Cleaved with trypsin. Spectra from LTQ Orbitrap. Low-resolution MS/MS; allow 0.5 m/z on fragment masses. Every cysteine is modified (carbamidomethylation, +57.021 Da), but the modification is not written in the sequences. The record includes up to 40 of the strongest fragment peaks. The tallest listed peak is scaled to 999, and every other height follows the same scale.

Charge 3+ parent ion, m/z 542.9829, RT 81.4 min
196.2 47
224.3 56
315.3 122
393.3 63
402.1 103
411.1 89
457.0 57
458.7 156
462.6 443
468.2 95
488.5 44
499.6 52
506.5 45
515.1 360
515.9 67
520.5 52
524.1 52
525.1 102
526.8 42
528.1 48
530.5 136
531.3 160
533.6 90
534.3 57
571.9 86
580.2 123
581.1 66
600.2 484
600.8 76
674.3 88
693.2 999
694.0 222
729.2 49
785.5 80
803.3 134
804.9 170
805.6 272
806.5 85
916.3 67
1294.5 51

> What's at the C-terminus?
Arginine, R.

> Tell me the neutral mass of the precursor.
The value is 1625.927 Da, the product of (m/z − 1.00728) and 3.

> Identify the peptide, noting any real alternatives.
QLWGLLIEETEK[Label:13C(6)]R[Label:13C(6)]
P(correct): 99%
Could also be: none close

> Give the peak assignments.
315.3: y(2), 393.3: y(6)-H2O²⁺, 402.1: y(6)²⁺, 411.1: b(3)-NH3, 458.7: y(7)²⁺, 462.6: y(11)³⁺, 468.2: b(4)-NH3 or b(8)-H2O²⁺, 515.1: y(8)²⁺, 571.9: y(9)²⁺, 580.2: b(5)-H2O, 600.2: y(10)²⁺, 674.3: y(5), 693.2: y(11)²⁺, 803.3: y(6), 916.3: y(7), 1294.5: b(11)-H2O

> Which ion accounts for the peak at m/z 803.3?
The peak at m/z 803.3 is y(6): the last 6 residues (EETEKR), charge 1+.

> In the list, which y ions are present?
y2, y5, y6, y7, y8, y9, y10 and y11.

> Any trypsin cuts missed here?
Zero.

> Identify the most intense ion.
The peak at m/z 693.2 belongs to y(11)²⁺, i.e. the last 11 residues (WGLLIEETEKR), charge 2+.